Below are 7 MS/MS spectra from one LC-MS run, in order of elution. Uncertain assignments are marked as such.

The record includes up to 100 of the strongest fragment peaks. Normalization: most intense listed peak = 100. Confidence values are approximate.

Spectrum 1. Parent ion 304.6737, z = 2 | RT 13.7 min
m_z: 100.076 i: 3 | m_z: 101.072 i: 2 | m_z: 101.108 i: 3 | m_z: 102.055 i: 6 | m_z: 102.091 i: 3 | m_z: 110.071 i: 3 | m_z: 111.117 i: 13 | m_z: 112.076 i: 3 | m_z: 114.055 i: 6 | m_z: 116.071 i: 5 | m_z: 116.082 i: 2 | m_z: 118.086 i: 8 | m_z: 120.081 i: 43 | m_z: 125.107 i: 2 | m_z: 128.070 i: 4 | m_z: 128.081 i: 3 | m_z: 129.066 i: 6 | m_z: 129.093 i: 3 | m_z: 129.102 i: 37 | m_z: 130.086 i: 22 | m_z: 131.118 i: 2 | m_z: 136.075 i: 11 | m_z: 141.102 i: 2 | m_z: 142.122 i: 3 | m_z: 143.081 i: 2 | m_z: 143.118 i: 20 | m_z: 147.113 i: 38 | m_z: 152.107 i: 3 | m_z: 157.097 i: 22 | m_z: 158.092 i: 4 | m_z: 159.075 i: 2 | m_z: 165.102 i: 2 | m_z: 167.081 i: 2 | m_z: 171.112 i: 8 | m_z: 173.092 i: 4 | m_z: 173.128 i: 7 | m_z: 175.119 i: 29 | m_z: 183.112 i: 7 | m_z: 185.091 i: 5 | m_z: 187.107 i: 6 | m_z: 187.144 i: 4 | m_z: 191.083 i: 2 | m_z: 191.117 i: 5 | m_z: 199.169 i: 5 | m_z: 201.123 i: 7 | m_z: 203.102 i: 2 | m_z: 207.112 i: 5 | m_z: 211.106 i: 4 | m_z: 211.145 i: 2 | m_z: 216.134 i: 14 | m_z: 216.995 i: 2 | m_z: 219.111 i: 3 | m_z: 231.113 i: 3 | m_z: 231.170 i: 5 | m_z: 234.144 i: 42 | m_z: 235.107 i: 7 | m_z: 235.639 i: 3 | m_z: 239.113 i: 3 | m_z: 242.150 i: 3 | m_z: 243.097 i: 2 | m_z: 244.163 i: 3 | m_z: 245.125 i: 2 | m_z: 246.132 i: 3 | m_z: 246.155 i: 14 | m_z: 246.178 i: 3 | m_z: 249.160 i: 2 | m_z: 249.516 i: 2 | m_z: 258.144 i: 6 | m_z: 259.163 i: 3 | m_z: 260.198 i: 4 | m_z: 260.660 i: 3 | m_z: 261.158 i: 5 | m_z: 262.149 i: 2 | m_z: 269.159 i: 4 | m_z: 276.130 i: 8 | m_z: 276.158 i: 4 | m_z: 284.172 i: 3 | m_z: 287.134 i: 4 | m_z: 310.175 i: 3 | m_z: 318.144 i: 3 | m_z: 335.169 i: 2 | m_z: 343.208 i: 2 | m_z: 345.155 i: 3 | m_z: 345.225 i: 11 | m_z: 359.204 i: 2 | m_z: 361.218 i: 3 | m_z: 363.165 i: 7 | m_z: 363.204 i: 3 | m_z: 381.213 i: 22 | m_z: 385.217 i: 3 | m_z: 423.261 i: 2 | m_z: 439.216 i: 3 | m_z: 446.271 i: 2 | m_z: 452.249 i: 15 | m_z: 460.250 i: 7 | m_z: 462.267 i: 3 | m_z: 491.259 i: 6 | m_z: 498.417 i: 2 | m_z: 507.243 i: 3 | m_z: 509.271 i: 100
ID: not identified

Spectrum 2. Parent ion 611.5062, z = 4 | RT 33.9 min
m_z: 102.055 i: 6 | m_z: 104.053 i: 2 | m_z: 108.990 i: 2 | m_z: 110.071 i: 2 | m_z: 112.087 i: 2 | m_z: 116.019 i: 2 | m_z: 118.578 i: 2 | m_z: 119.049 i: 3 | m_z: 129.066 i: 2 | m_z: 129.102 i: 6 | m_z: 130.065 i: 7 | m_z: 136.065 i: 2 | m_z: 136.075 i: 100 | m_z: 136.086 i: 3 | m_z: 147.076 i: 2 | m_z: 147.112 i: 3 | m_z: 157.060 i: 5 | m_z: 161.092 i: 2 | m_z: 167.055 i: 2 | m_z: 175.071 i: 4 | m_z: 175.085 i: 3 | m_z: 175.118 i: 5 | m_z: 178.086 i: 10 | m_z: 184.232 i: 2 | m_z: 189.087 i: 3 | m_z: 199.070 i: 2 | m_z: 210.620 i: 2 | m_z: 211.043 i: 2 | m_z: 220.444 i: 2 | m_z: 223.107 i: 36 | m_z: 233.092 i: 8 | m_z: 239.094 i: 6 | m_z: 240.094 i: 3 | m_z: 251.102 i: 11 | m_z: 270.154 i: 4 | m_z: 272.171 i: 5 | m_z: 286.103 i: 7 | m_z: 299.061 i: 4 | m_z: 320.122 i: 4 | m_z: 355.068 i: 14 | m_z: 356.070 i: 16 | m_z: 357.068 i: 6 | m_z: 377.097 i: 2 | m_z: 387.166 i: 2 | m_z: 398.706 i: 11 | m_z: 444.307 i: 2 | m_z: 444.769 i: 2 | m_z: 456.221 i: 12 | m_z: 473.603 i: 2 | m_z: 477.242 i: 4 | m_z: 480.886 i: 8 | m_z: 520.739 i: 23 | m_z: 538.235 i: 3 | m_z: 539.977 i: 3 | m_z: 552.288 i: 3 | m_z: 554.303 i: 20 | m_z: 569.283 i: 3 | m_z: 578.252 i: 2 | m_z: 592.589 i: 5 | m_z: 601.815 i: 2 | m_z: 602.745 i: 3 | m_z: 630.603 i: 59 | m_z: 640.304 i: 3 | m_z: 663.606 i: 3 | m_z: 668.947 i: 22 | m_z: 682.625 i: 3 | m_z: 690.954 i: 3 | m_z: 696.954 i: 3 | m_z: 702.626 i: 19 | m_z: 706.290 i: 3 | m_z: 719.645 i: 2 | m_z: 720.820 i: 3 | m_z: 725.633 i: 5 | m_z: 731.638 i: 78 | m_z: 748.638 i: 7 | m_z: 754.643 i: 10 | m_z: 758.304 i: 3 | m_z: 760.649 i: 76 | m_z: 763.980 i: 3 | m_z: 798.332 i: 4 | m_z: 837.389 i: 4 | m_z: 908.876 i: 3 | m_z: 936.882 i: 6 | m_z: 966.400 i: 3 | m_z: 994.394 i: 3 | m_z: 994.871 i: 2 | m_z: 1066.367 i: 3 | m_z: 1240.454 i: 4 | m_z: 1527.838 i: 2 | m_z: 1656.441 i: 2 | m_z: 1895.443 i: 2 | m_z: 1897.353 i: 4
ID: YSSTDGGYGDREDEDRYGASSR
Estimated confidence: confident
Next best: -
PTMs: none
Monoisotopic mass: 2441.9956 Da
Bond coverage: 15 of 21
Residues the ladder does not order: G9-D10, R11-E12, G18-S21
Annotated peaks:
102.055 imm E
112.087 imm R-NH3
129.066 GA internal
136.075 imm Y
147.076 SS-CO internal
157.060 SS-H2O internal
161.092 ST-CO internal
175.071 SS internal
175.118 y1
189.087 ST internal
223.107 a2
233.092 b2-H2O
251.102 b2
320.122 b3-H2O
398.706 y7++
456.221 y8++
477.242 y5
480.886 y12+++
520.739 y9++
538.235 y14+++
578.252 y10++
592.589 y15+++
630.603 y17+++
640.304 y6
668.947 y18+++
702.626 y19+++
720.820 y12++
731.638 y20+++
760.649 y21+++
798.332 y14-NH3++
936.882 y17-NH3++
994.394 y18-NH3++

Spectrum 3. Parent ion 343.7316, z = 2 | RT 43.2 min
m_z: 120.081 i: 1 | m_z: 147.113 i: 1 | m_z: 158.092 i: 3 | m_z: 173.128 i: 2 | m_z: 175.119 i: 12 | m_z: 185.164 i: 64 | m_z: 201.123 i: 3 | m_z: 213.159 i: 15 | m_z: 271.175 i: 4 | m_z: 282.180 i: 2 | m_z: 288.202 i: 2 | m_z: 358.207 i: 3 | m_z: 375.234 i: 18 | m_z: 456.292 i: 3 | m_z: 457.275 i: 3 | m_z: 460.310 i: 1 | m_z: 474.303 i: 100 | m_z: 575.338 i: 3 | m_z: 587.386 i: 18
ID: none found

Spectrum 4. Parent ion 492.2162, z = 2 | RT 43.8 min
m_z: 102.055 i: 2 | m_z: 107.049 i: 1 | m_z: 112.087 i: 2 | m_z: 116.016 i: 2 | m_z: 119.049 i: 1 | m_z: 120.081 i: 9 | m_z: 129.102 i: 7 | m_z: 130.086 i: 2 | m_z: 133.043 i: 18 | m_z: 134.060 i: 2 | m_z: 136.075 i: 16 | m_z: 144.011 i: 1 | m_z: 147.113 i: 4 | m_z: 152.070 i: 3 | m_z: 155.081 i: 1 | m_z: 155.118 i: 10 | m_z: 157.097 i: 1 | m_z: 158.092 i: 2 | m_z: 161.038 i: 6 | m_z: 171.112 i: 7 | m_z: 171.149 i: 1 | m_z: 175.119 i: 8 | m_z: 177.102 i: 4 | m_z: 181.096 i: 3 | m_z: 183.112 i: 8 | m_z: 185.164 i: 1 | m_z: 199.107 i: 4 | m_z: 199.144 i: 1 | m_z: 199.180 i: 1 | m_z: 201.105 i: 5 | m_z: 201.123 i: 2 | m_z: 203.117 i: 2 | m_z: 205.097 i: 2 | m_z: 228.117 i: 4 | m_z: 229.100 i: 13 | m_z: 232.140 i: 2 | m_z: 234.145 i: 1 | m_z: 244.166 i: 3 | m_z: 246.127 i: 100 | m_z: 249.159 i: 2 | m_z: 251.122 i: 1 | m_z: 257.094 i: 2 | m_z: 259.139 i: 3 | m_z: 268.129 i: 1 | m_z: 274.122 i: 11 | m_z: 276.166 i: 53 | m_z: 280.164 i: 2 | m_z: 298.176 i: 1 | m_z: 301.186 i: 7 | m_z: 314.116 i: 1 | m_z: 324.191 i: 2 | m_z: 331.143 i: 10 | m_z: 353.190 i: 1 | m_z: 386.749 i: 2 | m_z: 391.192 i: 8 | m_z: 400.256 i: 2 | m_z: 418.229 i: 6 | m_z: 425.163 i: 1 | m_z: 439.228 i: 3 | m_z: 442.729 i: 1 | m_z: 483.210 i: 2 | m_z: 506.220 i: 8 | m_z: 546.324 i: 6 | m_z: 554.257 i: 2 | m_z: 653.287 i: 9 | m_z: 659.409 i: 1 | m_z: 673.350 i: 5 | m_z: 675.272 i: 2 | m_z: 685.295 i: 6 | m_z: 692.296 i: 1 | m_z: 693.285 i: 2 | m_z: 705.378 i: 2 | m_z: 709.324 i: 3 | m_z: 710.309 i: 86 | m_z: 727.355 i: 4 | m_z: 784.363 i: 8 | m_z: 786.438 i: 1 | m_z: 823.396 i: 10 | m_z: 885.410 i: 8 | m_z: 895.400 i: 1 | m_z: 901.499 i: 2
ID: no reliable match

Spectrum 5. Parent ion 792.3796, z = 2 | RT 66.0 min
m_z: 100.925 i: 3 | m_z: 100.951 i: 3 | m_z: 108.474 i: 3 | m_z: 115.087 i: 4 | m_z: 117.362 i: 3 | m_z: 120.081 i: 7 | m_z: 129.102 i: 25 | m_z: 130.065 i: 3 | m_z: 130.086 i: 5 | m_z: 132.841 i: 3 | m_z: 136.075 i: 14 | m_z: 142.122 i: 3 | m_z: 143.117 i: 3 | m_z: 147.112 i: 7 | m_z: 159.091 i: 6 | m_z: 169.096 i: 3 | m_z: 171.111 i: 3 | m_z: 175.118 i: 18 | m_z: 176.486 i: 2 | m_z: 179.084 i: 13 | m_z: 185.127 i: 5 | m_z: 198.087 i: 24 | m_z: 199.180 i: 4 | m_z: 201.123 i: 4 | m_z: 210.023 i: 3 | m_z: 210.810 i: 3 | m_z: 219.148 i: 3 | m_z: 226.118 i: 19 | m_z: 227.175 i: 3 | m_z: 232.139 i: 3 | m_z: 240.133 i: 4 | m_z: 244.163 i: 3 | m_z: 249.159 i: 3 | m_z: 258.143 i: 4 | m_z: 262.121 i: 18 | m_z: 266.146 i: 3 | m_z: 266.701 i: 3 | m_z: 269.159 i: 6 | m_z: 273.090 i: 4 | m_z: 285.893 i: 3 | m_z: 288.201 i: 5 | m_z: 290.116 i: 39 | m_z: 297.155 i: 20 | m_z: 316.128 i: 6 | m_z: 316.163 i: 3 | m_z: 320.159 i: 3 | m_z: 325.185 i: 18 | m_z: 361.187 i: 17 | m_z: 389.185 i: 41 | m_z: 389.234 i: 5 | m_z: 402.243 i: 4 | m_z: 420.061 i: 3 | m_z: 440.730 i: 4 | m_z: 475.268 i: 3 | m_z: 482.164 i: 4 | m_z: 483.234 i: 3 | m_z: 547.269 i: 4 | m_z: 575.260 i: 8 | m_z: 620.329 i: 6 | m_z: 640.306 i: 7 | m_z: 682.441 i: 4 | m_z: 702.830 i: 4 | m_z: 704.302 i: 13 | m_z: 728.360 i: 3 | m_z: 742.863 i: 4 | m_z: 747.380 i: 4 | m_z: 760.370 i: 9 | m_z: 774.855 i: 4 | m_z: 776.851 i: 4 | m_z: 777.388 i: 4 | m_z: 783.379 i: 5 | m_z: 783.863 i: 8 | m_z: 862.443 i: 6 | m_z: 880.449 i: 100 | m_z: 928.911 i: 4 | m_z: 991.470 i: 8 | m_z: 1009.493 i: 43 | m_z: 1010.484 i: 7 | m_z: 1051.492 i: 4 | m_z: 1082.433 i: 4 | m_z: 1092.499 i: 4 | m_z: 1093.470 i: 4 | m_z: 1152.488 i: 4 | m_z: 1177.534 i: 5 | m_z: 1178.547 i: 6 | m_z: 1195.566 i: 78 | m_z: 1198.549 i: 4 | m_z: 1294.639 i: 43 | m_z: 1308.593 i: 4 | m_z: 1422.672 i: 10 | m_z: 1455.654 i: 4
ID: no confident match

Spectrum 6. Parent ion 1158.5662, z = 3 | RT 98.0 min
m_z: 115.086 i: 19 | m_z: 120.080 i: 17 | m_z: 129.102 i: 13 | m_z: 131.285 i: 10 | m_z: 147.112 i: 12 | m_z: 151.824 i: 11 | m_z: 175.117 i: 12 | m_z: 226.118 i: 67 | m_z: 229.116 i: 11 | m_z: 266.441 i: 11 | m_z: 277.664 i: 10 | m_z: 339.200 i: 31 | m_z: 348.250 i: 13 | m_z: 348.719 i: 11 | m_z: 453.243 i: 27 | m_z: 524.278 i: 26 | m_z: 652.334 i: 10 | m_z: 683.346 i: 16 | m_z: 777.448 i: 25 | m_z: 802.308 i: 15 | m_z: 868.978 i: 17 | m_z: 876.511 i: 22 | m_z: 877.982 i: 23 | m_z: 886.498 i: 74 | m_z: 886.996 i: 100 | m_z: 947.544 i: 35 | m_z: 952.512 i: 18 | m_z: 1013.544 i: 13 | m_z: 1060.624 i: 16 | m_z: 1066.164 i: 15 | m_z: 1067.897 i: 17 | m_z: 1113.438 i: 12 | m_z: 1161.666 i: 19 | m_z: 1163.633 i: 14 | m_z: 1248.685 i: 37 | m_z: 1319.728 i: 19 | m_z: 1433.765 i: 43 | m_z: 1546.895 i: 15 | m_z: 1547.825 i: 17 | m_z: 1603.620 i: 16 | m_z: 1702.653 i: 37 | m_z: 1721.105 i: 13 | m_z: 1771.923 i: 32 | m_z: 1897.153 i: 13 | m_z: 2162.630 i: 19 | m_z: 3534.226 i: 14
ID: VEEKEQEQEEDDDVPQLNASTLAVLQEFLK
Estimated confidence: probable
Next best: -
PTMs: none
Monoisotopic mass: 3472.6733 Da
Bond coverage: 13 of 29
Taxon: Marchantia polymorpha
Residues the ladder does not order: V1-E2, E3-D13, P15-Q16, L25-L29
Annotated peaks:
120.080 imm F
129.102 y1-H2O
147.112 y1
229.116 b2
339.200 PQL internal
453.243 PQLN internal
524.278 PQLNA internal
777.448 y6
802.308 b13++
876.511 y7
877.982 y16-NH3++
886.498 y16++
886.996 y16++ iso1
947.544 y8
1060.624 y9
1161.666 y10
1248.685 y11
1319.728 y12
1433.765 y13
1546.895 y14
1603.620 b13
1702.653 b14

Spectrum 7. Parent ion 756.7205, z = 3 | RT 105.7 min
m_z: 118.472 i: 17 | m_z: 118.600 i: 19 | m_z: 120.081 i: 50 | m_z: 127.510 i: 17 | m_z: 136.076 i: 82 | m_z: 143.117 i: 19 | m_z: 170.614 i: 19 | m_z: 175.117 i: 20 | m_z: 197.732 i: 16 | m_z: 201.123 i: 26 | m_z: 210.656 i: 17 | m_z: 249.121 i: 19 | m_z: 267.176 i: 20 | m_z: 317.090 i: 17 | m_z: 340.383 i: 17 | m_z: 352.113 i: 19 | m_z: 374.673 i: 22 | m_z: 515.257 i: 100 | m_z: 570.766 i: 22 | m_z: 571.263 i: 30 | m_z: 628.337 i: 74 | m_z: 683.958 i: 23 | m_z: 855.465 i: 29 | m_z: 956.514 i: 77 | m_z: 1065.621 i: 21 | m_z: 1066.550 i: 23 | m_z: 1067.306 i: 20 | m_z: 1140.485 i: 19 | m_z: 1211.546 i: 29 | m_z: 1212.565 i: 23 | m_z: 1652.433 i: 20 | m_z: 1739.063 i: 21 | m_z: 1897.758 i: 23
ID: unknown

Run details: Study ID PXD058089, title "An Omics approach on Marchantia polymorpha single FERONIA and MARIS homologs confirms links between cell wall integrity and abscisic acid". Source organism: Marchantia polymorpha. Sample conditions: run type: fraction series; material: thallus with rhizoids; pooled conditions: Tak-1, Tak-2, Mpfer-1, Mpmri-1; extract: strong cation exchange fractionation; fraction: SCX fraction 7. Protease for the digest: trypsin. Which instrument and fragmentation? Q Exactive Plus and HCD.